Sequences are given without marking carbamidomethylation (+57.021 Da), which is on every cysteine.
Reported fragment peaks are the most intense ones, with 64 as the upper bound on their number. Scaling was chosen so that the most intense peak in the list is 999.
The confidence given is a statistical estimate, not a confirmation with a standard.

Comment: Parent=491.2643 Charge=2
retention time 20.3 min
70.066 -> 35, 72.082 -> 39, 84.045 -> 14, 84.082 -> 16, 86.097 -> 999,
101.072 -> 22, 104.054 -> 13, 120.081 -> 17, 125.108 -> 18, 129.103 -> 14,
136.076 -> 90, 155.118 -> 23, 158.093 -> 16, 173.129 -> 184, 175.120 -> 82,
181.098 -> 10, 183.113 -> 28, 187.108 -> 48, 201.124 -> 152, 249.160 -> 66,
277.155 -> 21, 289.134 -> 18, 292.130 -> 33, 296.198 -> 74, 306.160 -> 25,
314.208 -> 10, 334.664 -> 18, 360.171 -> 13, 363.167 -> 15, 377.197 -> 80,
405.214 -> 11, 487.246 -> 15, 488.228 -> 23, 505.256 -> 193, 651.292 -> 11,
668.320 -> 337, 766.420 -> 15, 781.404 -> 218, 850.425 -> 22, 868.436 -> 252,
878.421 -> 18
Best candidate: LSLYQAMR
Posterior probability: 0.99
Modifications: none; Theoretical neutral mass: 980.5113 Da; Bond coverage: 7 of 7; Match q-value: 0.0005; Observed mass: 980.514 Da
Fragment assignments: 84.045: immonium Q-NH3, 86.097: immonium L/I, 101.072: immonium Q, 104.054: immonium M, 136.076: immonium Y, 158.093: y1-NH3, 173.129: a2, 175.120: y1, 183.113: b2-H2O, 201.124: b2, 249.160: internal-LY-CO, 277.155: internal-LY, 289.134: y2-NH3, 292.130: internal-YQ, 296.198: b3-H2O, 306.160: y2, 314.208: b3, 334.664: y5²⁺, 360.171: y3-NH3, 363.167: internal-YQA, 377.197: y3, 405.214: internal-LYQ, 487.246: y4-H2O, 488.228: y4-NH3, 505.256: y4, 651.292: y5-NH3, 668.320: y5, 781.404: y6, 850.425: y7-H2O, 868.436: y7

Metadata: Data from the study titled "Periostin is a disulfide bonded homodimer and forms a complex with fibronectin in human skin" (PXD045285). Origin (species): Homo sapiens. Cleaved with trypsin. Data were collected with HCD fragmentation on Orbitrap Eclipse.